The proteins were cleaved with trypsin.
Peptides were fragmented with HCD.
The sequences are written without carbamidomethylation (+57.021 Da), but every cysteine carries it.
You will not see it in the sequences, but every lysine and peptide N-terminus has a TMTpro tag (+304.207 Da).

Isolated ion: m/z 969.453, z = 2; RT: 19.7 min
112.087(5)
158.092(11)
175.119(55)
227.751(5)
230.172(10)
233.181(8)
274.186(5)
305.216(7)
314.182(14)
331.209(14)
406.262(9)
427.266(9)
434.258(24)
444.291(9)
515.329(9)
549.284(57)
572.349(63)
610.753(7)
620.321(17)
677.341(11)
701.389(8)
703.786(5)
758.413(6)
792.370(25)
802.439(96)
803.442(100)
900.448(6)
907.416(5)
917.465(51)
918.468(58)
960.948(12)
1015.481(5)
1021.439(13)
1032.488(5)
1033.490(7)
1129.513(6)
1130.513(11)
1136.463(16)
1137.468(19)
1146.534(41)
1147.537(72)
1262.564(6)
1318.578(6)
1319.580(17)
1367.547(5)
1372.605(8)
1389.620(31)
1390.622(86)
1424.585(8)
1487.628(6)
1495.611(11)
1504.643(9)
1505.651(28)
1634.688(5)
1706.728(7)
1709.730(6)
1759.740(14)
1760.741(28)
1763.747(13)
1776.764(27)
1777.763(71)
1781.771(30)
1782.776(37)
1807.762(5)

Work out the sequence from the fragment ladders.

A neutral mass of 1936.891 Da follows from the precursor at m/z 969.453 with charge 2+.

y series, C-terminal residue first, counted from water plus a proton (19.018):
y1 175.119: +156.101 = R
y2 274.186: +99.067 = V
y3 331.209: +57.023 = G
y4 444.291: +113.082 = L/I
y5 515.329: +71.038 = A
y6 572.349: +57.020 = G
y7 701.389: +129.040 = E
y8 802.439: +101.050 = T
y9 917.465: +115.026 = D
y10 1032.488: +115.023 = D
y11 1146.534: +114.046 = N
y13 1318.578: +172.044 = a gap (could be D + G, in either order)
y14 1389.620: +71.042 = A
y15 1504.643: +115.023 = D
Last y ion to MH+: 433.26 = E with the terminal +304.21

b series, N-terminal end first, starting from the mass of a proton (1.007):
b1 434.258: +433.251 = E with the terminal +304.21
b2 549.284: +115.026 = D
b3 620.321: +71.037 = A
b4 677.341: +57.020 = G
b5 792.370: +115.029 = D
b7 1021.439: +229.069 = a gap (could be D + N, in either order)
b8 1136.463: +115.024 = D

Result: EDAGDNDDTEGAIGVR, 1936.893 Da (calculated). The mass differences alone cannot distinguish L from I.

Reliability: 0.99
Explained peaks:
y(8) M+1	803.442
y(8)	802.439
y(6)	572.349
y(9) M+1	918.468
b(2)	549.284
y(1)	175.119
y(9)	917.465
y(11)	1146.534
y(14)	1389.620
b(5)	792.370
b(1)	434.258
b(8) M+1	1137.468
b(3)	620.321
b(8)	1136.463
y(3)-NH3	314.182
y(3)	331.209
b(7)	1021.439
prec-NH3^2	960.948
y(1)-NH3	158.092
b(4)	677.341
y(4)-NH3	427.266
y(5)	515.329
a(1)	406.262
y(15)	1504.643
y(4)	444.291
y(14)-NH3	1372.605
y(7)	701.389
whole tag	305.216
y(9)-NH3	900.448
y(15)-NH3	1487.628
y(11)-NH3	1129.513
y(13)	1318.578
Imm-R-NH3	112.087
y(10)	1032.488
y(2)	274.186